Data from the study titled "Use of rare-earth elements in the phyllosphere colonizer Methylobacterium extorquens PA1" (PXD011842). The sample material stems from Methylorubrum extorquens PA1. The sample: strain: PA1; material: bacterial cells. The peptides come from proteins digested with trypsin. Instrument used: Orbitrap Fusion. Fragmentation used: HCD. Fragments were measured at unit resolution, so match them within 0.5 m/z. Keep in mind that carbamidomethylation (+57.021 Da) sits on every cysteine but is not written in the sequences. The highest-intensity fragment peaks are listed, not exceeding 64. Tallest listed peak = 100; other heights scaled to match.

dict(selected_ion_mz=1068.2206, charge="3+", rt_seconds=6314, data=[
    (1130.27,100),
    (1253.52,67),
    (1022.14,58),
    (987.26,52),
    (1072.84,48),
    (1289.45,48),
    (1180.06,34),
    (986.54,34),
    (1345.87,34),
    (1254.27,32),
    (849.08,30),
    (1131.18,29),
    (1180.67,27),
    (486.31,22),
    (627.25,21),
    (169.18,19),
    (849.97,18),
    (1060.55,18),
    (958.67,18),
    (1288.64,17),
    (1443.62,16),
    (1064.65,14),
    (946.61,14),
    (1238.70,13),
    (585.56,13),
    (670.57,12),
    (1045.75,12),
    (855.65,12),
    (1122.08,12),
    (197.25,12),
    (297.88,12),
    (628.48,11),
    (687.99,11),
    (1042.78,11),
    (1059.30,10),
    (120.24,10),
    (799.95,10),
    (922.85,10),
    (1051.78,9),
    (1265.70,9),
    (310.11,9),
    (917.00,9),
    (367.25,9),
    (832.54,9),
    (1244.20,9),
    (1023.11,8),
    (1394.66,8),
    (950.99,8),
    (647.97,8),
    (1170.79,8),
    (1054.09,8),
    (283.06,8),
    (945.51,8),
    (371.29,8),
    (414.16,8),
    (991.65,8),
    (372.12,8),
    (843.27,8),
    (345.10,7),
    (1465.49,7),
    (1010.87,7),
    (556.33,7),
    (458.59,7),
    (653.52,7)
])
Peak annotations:
849.08 → y16++
922.85 → y17++
986.54 → y19++
1022.14 → y20++
1072.84 → y21++
1130.27 → y22++
1180.06 → y23++
1253.52 → y24++
1394.66 → y27++
1443.62 → y28++
627.25 → b6
1170.79 → y23-H2O++
1244.20 → y24-H2O++
486.31 → y9++ or a5
1288.64 → b13 or y25++
Best candidate: FGLPVLAFVDTAGAFPGIEAEERGQAEAIAR
Chance of being right: 90%
Alternative assignments: nothing close
Modifications: none; Calculated monoisotopic mass: 3201.6459 Da; Precursor mass error: -1.8 ppm; Share of listed intensity explained: 42%; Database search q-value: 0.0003; From protein: Acetyl-coenzyme A carboxylase carboxyl transferase subunit alpha (accA, A0A1S1P006); Observed mass: 3201.640 Da; Order taken from the database: F1-L3, V5-L6, G13-A14, P16-R31